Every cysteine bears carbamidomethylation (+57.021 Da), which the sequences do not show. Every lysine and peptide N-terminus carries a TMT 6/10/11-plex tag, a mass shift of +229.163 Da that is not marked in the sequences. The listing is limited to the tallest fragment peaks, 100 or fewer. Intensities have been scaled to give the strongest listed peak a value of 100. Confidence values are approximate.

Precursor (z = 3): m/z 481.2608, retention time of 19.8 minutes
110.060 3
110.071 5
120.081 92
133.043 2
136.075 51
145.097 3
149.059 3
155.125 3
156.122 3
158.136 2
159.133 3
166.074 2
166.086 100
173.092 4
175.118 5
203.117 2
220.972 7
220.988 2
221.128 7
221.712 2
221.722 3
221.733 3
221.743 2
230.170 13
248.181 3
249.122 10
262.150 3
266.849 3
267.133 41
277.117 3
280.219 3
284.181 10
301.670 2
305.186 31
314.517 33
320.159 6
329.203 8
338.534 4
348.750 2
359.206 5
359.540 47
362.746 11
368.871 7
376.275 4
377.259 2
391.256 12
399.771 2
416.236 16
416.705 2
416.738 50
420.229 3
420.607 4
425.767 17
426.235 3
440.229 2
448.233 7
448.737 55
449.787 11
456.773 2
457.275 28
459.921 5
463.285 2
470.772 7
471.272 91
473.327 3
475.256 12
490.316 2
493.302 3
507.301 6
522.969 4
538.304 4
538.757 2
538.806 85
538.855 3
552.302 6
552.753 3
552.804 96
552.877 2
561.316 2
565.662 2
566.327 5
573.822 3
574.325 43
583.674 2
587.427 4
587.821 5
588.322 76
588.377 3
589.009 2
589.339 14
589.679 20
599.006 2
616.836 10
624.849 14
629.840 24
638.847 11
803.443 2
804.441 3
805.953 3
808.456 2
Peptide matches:
* KHGCYATF (0.99)
PTMs: only the fixed ones | Chemical formula: C60[13C]8H102N14[15N]2O16S | Calculated mass: 1440.7590 Da | Error: +1.1 ppm | Intensity explained: 49% | Bonds covered: 7 of 7 | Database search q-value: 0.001 | Source protein: Glutamine synthetase (DQK91_03950, A0A6P1ZJN8) | Neutral mass: 1440.761 Da | Stretches of unproven order: none
Interpreted peaks: 110.07 is immonium H, 120.08 is immonium F, 133.04 is immonium C(cam), 136.08 is immonium Y, 145.10 is AT-CO internal, 166.09 is y1, 173.09 is AT internal, 230.17 is whole tag, 249.12 is y2-H2O, 267.13 is y2, 320.16 is y3-H2O, 362.75 is b2 2+, 391.26 is b3 2+, 471.27 is b4 2+, 475.26 is precursor-H2O 3+, 552.80 is b5 2+, 587.43 is b1, 588.32 is b6 2+, 629.84 is b7-H2O 2+, 638.85 is b7 2+

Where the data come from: The sample material stems from Oceanidesulfovibrio marinus. Proteins were subjected to digestion with trypsin. Instrument: Q Exactive Plus; fragmentation: HCD.